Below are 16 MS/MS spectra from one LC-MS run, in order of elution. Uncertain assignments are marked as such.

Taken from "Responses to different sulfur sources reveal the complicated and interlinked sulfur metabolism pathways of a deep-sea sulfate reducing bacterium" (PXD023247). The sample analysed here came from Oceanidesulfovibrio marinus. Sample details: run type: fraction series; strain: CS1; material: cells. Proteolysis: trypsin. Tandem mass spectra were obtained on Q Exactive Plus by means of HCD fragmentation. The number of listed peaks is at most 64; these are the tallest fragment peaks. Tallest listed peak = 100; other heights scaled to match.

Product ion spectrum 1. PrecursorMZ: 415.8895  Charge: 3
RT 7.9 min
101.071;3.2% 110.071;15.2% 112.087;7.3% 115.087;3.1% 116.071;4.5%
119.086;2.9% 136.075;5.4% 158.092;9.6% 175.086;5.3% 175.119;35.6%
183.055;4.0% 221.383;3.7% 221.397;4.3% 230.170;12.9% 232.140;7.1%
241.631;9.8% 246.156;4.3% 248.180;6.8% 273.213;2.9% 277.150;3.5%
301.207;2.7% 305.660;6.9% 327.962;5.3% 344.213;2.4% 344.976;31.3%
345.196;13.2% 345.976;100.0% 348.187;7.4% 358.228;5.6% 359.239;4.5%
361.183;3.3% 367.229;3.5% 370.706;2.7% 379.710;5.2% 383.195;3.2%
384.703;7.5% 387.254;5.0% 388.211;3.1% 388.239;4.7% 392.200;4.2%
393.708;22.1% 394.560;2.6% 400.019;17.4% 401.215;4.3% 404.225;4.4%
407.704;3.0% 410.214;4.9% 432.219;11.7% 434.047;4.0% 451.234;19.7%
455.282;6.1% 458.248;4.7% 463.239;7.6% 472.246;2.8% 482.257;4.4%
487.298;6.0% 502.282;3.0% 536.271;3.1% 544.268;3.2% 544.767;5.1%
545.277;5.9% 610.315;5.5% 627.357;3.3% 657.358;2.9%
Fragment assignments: 175.119 y1 | 110.071 Imm-H | 230.170 whole tag | 241.631 b2++ | 158.092 y1-NH3 | 112.087 Imm-R-NH3 | 305.660 b4++ | 487.298 y4 | 610.315 b4 | 359.239 y3 | 482.257 b2 | 246.156 y2 | 277.150 b3++ | 367.229 b1 | 627.357 y6-CH4SO | 101.071 Imm-Q
Candidate sequences:
1. (tmt)-HDAGM(ox)QLAR as its M+2 isotope (confidence 0.99)

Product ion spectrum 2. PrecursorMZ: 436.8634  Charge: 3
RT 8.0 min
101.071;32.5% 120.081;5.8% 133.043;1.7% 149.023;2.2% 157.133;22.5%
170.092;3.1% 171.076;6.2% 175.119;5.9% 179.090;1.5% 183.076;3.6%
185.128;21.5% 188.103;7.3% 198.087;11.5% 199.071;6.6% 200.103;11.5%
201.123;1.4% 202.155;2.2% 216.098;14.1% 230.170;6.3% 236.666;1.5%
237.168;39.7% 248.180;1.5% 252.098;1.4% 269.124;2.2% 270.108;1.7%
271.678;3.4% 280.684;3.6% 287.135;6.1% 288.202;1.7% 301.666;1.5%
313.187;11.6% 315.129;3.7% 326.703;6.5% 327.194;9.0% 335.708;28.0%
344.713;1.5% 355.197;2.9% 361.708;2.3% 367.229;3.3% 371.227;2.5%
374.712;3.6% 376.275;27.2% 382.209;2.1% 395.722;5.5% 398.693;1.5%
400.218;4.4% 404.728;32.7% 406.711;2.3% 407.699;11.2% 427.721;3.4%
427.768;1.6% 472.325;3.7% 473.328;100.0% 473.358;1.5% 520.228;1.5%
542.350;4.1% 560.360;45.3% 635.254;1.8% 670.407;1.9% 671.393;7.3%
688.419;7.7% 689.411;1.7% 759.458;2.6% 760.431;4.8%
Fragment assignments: 230.170 whole tag | 175.119 y1 | 120.081 Imm-F | 367.229 b1 | 635.254 y5 | 133.043 Imm-C(cam) | 520.228 y4
Candidate sequences:
1. (tmt)-HFC(cam)DAC(cam)NR (confidence 0.35)

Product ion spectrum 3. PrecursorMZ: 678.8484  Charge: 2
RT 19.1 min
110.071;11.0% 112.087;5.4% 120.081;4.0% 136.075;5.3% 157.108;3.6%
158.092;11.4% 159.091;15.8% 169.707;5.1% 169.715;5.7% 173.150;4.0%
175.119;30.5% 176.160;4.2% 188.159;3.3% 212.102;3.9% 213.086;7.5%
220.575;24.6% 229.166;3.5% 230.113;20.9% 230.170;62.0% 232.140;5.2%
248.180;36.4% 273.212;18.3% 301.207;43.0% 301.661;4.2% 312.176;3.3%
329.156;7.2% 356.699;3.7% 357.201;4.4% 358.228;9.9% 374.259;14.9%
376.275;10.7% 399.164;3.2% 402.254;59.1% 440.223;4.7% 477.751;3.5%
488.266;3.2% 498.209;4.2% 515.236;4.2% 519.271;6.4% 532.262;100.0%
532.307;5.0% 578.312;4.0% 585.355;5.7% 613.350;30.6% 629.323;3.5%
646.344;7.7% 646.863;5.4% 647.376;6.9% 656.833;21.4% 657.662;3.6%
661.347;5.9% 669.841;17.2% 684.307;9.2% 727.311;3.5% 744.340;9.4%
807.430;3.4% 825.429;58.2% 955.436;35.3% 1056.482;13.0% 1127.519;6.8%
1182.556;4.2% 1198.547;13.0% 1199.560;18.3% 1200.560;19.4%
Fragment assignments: 532.262 y4 | 230.170 whole tag | 402.254 b2 | 825.429 b6 | 301.207 b1 | 955.436 y8 | 613.350 b4 | 175.119 y1 | 273.212 a1 | 669.841 p-H2O++ | 159.091 Imm-W | 374.259 a2 | 1056.482 y9 | 158.092 y1-NH3 | 744.340 y6 | 213.086 internal PD | 329.156 y3-NH3 | 585.355 a4 | 112.087 Imm-R-NH3 | 232.140 y2 | 515.236 y4-NH3 | 212.102 internal PN | 157.108 y1-H2O | 727.311 y6-NH3 | 399.164 internal PDW
Candidate sequences:
1. (tmt)-ATPNPDWNGR (confidence 0.99)

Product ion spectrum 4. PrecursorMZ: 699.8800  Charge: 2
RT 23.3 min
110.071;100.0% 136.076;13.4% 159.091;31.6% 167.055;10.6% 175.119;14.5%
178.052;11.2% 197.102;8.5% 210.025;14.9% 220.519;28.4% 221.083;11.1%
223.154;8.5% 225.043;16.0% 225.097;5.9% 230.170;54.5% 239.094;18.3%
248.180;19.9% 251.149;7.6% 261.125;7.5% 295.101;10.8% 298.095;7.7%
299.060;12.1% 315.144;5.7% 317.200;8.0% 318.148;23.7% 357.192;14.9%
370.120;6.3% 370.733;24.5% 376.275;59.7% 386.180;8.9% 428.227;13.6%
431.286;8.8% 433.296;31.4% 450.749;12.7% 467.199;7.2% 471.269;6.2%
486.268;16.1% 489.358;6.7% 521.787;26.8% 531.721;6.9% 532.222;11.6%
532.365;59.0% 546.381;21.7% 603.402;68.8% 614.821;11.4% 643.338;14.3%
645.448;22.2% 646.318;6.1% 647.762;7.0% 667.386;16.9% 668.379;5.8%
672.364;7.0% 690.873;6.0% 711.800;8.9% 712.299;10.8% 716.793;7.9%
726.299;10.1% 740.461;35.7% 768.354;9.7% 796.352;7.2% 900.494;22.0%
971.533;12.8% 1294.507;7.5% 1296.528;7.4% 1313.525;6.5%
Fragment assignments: 110.071 Imm-H | 603.402 y4 | 376.275 y1 | 230.170 whole tag | 740.461 y5 | 159.091 Imm-W | 521.787 y8++ | 370.733 y5++ | 900.494 y6 | 546.381 y3 | 486.268 y7++ | 357.192 b3 | 643.338 y10++ | 428.227 b4 | 971.533 y7 | 450.749 y6++ | 614.821 y9++ | 386.180 internal GWAA | 298.095 internal C(cam)H | 796.352 b7 | 489.358 y2 | 690.873 p-H2O++ | 315.144 internal GWA
Candidate sequences:
1. LGWAAC(cam)HGGIK(tmt) (confidence 0.99)

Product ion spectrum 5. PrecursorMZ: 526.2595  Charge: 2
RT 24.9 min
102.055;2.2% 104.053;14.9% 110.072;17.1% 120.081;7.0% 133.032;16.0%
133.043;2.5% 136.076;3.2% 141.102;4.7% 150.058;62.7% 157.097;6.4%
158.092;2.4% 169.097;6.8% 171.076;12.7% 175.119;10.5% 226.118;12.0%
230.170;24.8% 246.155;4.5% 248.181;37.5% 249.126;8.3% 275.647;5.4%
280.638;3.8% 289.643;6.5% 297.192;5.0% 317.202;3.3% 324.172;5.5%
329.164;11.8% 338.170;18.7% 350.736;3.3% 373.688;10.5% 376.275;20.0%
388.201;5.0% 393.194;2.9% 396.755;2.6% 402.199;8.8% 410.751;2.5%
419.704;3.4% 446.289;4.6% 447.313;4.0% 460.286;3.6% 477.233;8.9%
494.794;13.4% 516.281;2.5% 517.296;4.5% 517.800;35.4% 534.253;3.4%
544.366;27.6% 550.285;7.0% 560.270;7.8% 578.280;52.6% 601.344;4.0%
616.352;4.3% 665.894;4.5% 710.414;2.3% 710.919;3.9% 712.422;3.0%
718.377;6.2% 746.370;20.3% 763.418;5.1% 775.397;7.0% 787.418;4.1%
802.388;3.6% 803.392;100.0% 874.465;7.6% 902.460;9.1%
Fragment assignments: 803.392 b6 | 150.058 y1 | 578.280 b3 | 230.170 whole tag | 746.370 b5 | 104.053 Imm-M | 226.118 internal PAG | 902.460 b7 | 477.233 b2 | 249.126 y2 | 560.270 b3-H2O | 874.465 a7 | 550.285 a3 | 775.397 a6 | 169.097 internal PA | 157.097 internal GV | 718.377 a5 | 141.102 internal PA-CO | 317.202 b1 | 133.043 Imm-C(cam)
Candidate sequences:
1. (tmt)-SC(cam)TPAGVM (confidence 0.99)

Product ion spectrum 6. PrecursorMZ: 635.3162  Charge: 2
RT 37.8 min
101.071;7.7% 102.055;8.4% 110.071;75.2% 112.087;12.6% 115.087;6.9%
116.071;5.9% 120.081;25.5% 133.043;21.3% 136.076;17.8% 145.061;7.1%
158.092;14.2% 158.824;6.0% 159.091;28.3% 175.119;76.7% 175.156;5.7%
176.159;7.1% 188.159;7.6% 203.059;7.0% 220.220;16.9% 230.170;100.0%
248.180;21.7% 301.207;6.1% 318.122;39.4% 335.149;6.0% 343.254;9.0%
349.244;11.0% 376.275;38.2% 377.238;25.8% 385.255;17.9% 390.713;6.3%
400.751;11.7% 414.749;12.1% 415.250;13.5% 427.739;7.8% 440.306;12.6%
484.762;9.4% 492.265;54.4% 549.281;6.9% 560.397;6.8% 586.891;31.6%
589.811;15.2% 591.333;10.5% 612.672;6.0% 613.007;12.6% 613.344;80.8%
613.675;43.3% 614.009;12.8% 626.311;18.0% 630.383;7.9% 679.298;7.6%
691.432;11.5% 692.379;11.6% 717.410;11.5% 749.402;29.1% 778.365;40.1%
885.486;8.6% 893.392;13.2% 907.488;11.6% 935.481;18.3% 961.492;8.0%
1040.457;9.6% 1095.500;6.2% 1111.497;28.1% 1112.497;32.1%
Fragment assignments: 230.170 whole tag | 175.119 y1 | 492.265 b2 | 778.365 y6 | 318.122 y2-NH3 | 749.402 b5 | 159.091 Imm-W | 377.238 b1 | 120.081 Imm-F | 133.043 Imm-C(cam) | 935.481 b6 | 626.311 p-H2O++ | 158.092 y1-NH3 | 893.392 y7 | 112.087 Imm-R-NH3 | 692.379 b4 | 907.488 a6 | 349.244 a1 | 591.333 b3 | 679.298 y5 | 335.149 y2
Candidate sequences:
1. (tmt)-FDVTGWC(cam)R (confidence 0.99)

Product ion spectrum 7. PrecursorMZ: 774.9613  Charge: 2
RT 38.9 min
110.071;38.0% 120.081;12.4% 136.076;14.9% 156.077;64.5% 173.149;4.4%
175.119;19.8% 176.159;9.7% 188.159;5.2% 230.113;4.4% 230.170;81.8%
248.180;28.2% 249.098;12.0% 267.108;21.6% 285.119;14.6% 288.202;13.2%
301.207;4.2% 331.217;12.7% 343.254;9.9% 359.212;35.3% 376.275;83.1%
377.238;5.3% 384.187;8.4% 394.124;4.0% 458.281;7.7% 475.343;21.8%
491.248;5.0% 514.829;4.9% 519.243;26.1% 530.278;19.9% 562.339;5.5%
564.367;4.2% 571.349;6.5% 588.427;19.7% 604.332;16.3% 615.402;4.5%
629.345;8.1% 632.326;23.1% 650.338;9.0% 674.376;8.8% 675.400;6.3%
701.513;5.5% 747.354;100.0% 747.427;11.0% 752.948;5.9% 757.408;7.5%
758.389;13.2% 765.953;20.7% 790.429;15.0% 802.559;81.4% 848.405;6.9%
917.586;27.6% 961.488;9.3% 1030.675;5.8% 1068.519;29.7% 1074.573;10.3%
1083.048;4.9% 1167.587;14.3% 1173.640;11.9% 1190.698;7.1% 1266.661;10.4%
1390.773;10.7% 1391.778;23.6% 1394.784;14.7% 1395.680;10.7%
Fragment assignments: 747.354 b4 | 376.275 y1 | 230.170 whole tag | 802.559 y5 | 359.212 b1 | 917.586 y6 | 519.243 b2 | 632.326 b3 | 475.343 y2 | 765.953 p-H2O++ | 588.427 y3 | 604.332 a3 | 331.217 a1 | 1173.640 b8 | 1074.573 b7 | 961.488 b6 | 1190.698 y8 | 848.405 b5 | 1030.675 y7 | 701.513 y4 | 491.248 a2
Candidate sequences:
1. (tmt)-EC(cam)IN(deam)TILVK(tmt) (confidence 0.99)

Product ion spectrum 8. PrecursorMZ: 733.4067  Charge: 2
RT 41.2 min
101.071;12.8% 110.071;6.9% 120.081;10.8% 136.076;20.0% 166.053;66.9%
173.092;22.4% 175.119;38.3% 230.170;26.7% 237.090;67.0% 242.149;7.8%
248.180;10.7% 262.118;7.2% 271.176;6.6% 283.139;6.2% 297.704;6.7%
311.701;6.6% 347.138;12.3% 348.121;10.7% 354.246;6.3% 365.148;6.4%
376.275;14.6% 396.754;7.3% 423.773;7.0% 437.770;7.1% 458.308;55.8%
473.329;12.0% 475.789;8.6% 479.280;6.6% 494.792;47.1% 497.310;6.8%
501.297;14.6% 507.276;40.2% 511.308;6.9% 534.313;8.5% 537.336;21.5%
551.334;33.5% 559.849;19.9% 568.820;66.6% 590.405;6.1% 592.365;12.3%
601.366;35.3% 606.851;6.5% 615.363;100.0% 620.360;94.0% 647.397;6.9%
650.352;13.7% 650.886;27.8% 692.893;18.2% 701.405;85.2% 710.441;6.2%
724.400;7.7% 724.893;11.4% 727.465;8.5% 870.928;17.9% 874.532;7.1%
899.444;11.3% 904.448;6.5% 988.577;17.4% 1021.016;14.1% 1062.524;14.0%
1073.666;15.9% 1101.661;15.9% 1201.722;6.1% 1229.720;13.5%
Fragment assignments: 615.363 b8++ | 701.405 p-CH4SO++ | 237.090 y2 | 166.053 y1 | 494.792 b6++ | 551.334 b7++ | 650.886 b9++ | 230.170 whole tag | 173.092 y2-CH4SO | 988.577 b6 | 1073.666 a7 | 1101.661 b7 | 501.297 b2 | 1062.524 y9-H2O | 1229.720 b8 | 101.071 Imm-Q | 347.138 y3-H2O | 724.893 p-NH3++ | 120.081 Imm-F | 348.121 y3-NH3 | 727.465 b4 | 724.400 p-H2O++ | 437.770 b5++ | 874.532 b5 | 606.851 b8-NH3++ | 365.148 y3 | 710.441 b4-NH3 | 1201.722 a8
Candidate sequences:
1. (tmt)-RDIIFNLQAM(ox) (confidence 0.99)

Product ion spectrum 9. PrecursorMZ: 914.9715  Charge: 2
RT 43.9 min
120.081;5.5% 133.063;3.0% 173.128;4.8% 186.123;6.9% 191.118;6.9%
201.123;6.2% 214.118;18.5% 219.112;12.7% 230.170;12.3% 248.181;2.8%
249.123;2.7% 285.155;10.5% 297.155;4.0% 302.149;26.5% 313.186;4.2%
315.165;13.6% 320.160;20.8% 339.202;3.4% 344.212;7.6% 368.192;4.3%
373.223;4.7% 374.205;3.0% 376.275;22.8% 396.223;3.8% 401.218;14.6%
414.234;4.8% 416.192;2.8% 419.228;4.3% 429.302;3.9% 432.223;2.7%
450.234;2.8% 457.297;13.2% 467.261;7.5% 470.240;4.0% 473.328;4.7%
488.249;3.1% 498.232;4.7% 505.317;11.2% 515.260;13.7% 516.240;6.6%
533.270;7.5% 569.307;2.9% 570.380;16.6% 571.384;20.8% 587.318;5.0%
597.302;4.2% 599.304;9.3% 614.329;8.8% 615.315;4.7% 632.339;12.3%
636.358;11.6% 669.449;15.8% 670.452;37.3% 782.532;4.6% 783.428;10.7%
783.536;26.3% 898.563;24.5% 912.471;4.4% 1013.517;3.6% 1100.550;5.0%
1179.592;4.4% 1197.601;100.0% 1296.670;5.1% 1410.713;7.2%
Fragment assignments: 1197.601 y8 | 302.149 b3-H2O | 376.275 y1 | 320.160 b3 | 214.118 internal VN | 401.218 b4-H2O | 515.260 b5-H2O | 315.165 internal TVN | 219.112 b2 | 632.339 b6 | 230.170 whole tag | 636.358 y3 | 505.317 y2 | 783.428 y4 | 599.304 y8++ | 614.329 b6-H2O | 533.270 b5 | 1410.713 y10 | 186.123 internal VN-CO | 191.118 a2 | 516.240 b5-NH3 | 201.123 internal TV | 120.081 Imm-F | 1296.670 y9 | 1100.550 y7 | 414.234 internal TVNV | 173.128 internal TV-CO | 615.315 b6-NH3 | 912.471 y5 | 1179.592 y8-H2O | 419.228 b4 | 313.186 internal VNV | 297.155 internal TVN-H2O | 1013.517 y6 | 249.123 internal FT
Candidate sequences:
1. AFTVNVPSTEFMEK(tmt) (confidence 0.99)

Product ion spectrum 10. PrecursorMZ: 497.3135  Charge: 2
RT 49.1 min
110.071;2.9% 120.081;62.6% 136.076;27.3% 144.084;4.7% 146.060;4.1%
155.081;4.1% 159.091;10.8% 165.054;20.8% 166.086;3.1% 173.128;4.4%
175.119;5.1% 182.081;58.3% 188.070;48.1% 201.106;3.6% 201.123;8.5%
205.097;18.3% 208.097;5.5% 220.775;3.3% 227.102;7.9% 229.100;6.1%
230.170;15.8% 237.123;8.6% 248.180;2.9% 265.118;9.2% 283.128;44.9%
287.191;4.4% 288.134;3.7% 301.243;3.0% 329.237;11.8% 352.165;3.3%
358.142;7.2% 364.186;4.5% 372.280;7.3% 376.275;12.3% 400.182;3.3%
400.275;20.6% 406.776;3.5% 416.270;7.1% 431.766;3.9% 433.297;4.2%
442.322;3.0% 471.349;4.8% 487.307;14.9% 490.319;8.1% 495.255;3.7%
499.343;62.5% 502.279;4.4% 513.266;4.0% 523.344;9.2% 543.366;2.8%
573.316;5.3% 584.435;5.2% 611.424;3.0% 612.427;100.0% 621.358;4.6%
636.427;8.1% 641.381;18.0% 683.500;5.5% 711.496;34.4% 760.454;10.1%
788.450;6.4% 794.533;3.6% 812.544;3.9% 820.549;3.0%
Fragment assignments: 612.427 b4 | 499.343 b3 | 182.081 y1 | 283.128 y2 | 711.496 b5 | 136.076 Imm-Y | 400.275 b2 | 230.170 whole tag | 265.118 y2-H2O | 201.123 internal VT | 372.280 a2 | 683.500 a5 | 584.435 a4 | 471.349 a3 | 364.186 y3-H2O | 173.128 internal VT-CO | 287.191 b1 | 812.544 b6 | 794.533 b6-H2O
Candidate sequences:
1. (tmt)-GIVLVTY (confidence 0.99)

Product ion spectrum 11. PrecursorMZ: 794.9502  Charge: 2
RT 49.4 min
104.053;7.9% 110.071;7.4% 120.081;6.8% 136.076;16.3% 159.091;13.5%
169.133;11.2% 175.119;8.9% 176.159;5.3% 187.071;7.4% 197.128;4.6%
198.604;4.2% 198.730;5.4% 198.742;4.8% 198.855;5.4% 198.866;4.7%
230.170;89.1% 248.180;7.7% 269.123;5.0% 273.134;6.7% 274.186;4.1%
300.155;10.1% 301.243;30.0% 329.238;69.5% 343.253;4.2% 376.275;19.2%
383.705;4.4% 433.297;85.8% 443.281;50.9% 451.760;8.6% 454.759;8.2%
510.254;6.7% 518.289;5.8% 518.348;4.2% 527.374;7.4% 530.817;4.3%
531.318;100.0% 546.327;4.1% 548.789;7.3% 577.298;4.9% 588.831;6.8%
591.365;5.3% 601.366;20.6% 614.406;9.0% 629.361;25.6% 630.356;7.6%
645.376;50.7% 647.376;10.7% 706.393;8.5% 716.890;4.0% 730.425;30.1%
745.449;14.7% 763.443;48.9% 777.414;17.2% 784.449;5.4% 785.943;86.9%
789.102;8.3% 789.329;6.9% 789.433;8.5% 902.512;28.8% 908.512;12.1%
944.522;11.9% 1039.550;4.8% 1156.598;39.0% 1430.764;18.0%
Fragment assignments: 531.318 y7++ | 230.170 whole tag | 785.943 p-H2O++ | 433.297 y2 | 645.376 y4 | 1156.598 b10 | 730.425 y11++ | 376.275 y1 | 944.522 b8 | 300.155 b3 | 187.071 b2 | 120.081 Imm-F | 588.831 y8++ | 510.254 b5-H2O | 784.449 y5-NH3
Candidate sequences:
1. EGILDFLRPDGK(tmt) (confidence 0.99)

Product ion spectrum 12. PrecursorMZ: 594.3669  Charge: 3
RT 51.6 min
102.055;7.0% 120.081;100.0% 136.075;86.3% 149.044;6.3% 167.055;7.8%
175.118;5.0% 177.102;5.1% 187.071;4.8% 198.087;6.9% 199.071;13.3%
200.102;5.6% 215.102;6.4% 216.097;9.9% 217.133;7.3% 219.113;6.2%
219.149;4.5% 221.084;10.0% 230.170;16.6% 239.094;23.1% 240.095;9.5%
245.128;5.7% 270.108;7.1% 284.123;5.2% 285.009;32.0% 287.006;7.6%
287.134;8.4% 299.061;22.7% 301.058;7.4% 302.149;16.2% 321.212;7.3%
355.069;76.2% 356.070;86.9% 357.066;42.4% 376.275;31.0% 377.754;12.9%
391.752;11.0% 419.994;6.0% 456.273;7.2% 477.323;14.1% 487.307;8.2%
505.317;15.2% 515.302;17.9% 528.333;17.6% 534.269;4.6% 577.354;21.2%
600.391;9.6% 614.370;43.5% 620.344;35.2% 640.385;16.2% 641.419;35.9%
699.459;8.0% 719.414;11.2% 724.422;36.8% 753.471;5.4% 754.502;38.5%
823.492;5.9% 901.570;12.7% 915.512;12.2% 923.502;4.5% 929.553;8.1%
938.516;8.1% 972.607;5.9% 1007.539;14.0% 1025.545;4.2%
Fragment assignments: 136.075 Imm-Y | 376.275 y1 | 230.170 whole tag | 640.385 y3 | 477.323 y2 | 600.391 b4 | 487.307 b3 | 929.553 b7 | 699.459 b5 | 102.055 Imm-E | 753.471 y4
Candidate sequences:
1. (tmt)-SGILVTEVLYTK(tmt) (confidence 0.90)

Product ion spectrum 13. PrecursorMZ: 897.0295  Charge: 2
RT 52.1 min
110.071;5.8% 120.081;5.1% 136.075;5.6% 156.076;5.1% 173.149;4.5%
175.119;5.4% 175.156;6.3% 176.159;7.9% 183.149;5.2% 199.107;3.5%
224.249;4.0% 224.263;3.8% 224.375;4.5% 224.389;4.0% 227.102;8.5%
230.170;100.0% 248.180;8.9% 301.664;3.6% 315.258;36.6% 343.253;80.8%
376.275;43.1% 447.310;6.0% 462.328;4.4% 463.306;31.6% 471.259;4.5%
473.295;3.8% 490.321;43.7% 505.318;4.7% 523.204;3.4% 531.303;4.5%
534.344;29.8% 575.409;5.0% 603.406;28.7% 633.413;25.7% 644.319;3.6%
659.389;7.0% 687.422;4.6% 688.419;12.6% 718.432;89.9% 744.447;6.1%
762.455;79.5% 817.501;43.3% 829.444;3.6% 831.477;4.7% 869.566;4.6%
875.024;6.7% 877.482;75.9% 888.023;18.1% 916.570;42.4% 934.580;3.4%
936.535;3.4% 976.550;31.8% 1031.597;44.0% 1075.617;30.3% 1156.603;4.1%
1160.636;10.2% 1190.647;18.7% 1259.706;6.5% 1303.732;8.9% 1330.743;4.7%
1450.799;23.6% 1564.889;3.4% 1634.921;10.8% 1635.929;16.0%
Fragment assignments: 230.170 whole tag | 718.432 b4 | 343.253 b1 | 762.455 y5 | 877.482 y6 | 1031.597 b7 | 490.321 b2 | 817.501 b5 | 376.275 y1 | 916.570 b6 | 315.258 a1 | 976.550 y7 | 463.306 y2 | 1075.617 y8 | 534.344 y3 | 603.406 b3 | 633.413 y4 | 1450.799 y11 | 1190.647 y9 | 888.023 p-H2O++ | 1160.636 b8 | 1303.732 y10 | 1259.706 b9 | 744.447 y5-H2O | 120.081 Imm-F | 575.409 a3 | 1330.743 b10 | 462.328 a2
Candidate sequences:
1. (tmt)-IFLDVVN(deam)EVASK(tmt) (confidence 0.99)

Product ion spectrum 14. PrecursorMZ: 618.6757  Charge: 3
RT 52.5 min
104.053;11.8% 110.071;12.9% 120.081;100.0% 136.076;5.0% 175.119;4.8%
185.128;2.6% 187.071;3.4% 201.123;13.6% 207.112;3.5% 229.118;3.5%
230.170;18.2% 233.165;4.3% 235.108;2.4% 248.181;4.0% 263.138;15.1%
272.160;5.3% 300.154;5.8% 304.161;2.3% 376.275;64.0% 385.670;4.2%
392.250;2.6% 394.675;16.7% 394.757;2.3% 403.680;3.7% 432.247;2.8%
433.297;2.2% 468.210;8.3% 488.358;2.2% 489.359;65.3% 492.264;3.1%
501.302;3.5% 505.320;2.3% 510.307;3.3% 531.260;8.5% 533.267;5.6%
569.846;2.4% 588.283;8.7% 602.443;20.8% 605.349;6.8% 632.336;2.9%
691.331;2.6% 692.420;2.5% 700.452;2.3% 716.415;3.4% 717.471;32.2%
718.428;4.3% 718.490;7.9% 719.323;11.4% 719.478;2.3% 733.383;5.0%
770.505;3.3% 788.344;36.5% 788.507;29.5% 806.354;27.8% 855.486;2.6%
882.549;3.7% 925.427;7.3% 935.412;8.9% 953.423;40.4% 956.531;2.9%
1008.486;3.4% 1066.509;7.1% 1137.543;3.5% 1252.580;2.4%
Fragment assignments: 120.081 Imm-F | 489.359 y2 | 376.275 y1 | 953.423 b7 | 788.344 b6-H2O | 717.471 y4 | 788.507 y5 | 806.354 b6 | 602.443 y3 | 230.170 whole tag | 201.123 internal N(deam)L-CO | 104.053 Imm-M | 719.323 b5 | 935.412 b7-H2O | 588.283 b4 | 531.260 b3 | 925.427 a7 | 1066.509 b8 | 300.154 internal IAN(deam) | 229.118 internal N(deam)L | 1137.543 b9 | 207.112 internal SF-CO | 187.071 internal AN(deam) | 185.128 internal IA | 691.331 a5 | 235.108 internal SF | 1252.580 b10 | 394.757 y5++
Candidate sequences:
1. (tmt)-GEDGMSFIAN(deam)LLK(tmt) (confidence 0.99)

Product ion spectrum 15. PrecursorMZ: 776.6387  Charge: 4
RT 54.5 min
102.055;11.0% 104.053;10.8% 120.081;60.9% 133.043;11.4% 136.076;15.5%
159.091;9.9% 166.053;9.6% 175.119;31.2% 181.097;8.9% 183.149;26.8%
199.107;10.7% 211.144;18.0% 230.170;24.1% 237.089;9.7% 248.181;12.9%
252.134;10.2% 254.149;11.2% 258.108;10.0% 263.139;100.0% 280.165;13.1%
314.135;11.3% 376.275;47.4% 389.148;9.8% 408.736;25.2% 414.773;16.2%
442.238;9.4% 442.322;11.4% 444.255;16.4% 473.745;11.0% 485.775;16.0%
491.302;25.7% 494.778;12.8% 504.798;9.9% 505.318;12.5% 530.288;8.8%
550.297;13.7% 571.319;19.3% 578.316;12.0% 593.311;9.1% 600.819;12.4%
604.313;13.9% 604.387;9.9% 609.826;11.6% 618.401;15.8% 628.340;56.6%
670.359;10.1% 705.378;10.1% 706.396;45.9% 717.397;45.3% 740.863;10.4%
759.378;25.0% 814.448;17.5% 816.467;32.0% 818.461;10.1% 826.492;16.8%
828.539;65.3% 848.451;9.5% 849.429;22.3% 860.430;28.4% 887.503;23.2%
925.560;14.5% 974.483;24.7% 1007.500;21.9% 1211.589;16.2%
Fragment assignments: 120.081 Imm-F | 628.340 y6 | 717.397 b5 | 816.467 b6 | 175.119 y1 | 860.430 y8 | 759.378 y7 | 230.170 whole tag | 887.503 b7 | 1007.500 y9 | 571.319 y5 | 1211.589 y11 | 604.313 b4 | 102.055 Imm-E | 104.053 Imm-M | 740.863 y14++ | 258.108 internal GEA
Candidate sequences:
1. (tmt)-GESTIVATETM(ox)GEAPTAGFFTMGPALDR as its M+1 isotope (confidence 0.90)

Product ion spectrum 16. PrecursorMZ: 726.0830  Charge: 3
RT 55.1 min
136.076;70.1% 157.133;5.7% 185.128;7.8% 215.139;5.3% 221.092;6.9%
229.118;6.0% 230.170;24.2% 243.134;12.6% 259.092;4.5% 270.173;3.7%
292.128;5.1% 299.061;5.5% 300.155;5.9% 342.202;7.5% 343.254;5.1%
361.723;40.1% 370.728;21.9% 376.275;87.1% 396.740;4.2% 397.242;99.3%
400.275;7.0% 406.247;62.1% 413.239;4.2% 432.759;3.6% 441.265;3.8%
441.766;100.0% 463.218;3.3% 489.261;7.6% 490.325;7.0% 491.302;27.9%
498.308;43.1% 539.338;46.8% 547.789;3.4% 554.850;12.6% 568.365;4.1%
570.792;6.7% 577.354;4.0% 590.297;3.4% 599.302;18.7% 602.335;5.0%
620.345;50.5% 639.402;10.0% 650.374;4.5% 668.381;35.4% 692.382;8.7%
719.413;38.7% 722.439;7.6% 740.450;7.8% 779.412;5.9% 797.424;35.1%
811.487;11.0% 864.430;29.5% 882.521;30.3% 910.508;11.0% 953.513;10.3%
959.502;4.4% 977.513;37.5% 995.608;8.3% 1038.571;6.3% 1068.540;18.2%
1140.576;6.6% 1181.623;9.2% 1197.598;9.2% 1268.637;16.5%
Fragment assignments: 376.275 y1 | 136.076 Imm-Y | 620.345 y3 | 719.413 y4 | 882.521 b8 | 491.302 y2 | 230.170 whole tag | 1068.540 y7 | 811.487 b7 | 953.513 y6 | 639.402 b5 | 1181.623 y8 | 995.608 b9 | 740.450 b6 | 722.439 b6-H2O | 342.202 internal ILD | 400.275 b2 | 300.155 internal LDA | 602.335 y3-H2O | 413.239 internal AILD | 568.365 b4 | 463.218 internal LDAY
Candidate sequences:
1. (tmt)-VAPAATAAILDAYVEDK(tmt) (confidence 0.99)